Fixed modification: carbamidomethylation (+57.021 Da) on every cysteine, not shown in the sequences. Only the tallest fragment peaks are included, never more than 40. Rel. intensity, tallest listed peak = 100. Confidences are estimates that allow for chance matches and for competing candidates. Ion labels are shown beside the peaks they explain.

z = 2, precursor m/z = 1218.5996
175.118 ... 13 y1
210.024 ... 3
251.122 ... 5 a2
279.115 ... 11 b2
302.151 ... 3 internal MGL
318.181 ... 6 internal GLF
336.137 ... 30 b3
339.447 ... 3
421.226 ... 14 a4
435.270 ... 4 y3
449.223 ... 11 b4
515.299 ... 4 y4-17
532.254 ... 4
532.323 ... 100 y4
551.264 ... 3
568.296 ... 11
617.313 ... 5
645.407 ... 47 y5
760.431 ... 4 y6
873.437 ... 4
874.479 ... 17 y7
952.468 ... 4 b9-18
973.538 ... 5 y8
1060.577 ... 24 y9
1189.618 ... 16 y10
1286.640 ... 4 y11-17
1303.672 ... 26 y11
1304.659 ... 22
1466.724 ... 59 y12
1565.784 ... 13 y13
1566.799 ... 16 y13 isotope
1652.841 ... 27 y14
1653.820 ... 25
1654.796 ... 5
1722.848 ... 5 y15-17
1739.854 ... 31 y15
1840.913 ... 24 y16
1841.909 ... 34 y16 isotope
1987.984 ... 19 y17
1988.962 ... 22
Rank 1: FMGLFTSSVYNESVNDIPFIR, very high, 99%
Monoisotopic mass: 2435.1831 Da
Measured neutral mass: 2435.185 Da
Residues whose order the peaks leave open: F1-M2, F19-I20

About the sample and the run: The sample was sourced from Pseudomonas aeruginosa PAO1. Sample conditions: strain: PAO1; material: cell lysate; medium: iron-starvation medium. Protease used: trypsin. These spectra were measured on Q Exactive.